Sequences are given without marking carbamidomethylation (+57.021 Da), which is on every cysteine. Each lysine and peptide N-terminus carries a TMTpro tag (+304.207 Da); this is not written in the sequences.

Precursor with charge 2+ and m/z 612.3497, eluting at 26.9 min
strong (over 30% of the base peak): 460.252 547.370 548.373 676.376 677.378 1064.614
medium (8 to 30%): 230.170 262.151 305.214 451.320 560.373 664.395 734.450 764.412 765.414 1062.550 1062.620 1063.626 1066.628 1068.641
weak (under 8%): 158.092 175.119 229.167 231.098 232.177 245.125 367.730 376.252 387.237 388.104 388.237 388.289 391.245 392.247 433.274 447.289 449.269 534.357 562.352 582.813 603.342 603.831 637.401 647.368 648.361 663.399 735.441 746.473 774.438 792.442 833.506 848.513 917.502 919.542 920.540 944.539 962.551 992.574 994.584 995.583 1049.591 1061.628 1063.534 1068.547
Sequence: QLSLSESR
Conf.: 0.90
Modifications: only the fixed ones
Calculated monoisotopic mass: 1222.6842 Da
Precursor mass error: +0.5 ppm
Intensity explained: 8%
Bond coverage: 5 of 7
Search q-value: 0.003
Fragment annotation:
- 158.09: y1-17
- 175.12: y1
- 245.13: y2-17
- 262.15: y2
- 305.21: whole tag
- 433.27: b1
- 603.34: p-18(2+)
- 603.83: p-17(2+)
- 746.47: b4
- 833.51: b5
- 944.54: b6-18
- 962.55: b6
- 1049.59: b7

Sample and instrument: Species of origin: Mus musculus. The sample: extract: streptavidin-enriched biotinylated proteins; fraction: fraction 5. Peptides were produced with trypsin as the protease. Ions fragmented via HCD.